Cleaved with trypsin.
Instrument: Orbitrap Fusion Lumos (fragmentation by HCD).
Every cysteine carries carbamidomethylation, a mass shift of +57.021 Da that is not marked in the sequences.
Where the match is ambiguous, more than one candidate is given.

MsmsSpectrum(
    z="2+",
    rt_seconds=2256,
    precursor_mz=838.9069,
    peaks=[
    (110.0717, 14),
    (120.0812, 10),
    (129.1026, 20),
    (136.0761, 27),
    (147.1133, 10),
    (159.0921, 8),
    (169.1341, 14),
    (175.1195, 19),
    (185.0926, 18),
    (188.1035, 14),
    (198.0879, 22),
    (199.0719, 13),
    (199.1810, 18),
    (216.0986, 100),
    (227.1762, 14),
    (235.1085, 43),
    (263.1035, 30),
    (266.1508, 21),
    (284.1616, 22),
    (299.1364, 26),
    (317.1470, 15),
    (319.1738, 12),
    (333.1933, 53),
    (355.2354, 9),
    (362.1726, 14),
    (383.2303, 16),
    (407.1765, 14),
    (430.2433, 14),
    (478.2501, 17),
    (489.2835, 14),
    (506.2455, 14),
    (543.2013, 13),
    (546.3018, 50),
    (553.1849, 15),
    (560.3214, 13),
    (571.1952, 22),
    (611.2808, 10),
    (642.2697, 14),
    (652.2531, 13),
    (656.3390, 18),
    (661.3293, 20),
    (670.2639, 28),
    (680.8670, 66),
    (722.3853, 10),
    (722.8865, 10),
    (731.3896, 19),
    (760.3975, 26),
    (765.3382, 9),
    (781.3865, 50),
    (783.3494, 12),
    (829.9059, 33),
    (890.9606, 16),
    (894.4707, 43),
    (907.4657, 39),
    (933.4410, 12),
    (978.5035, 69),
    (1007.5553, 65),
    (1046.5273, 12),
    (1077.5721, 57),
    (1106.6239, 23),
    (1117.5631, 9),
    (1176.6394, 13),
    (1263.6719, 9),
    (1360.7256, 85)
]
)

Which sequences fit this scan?
ESGCHVIIGLYEGSR
ID confidence: secure

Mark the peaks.
H immonium = 110.07; Y immonium = 136.08; y1+ = 175.12; b2-H2O+ = 199.07; y3+ = 319.17; a5+ = 543.20; b5-H2O+ = 553.18; b5+ = 571.20; y5+ = 611.28; a6+ = 642.27; b6-H2O+ = 652.25; b6+ = 670.26; b7-H2O+ = 765.34; y7+ = 781.39; b7+ = 783.35; parent-H2O++ = 829.91; y8+ = 894.47; y9+ = 1007.56; y10+ = 1106.62
Likely interfering peptide: NTTPSVVAFVDGGERK (2+, m/z 838.93): y1+ = 147.11; b2+ = 216.10; b3+ = 317.15; y4+ = 489.28; y5+ = 546.30; y6+ = 661.33; y7+ = 760.40; y8+ = 907.47; y9+ = 978.50; y10+ = 1077.57; y11+ = 1176.64; y12+ = 1263.67; y13+ = 1360.73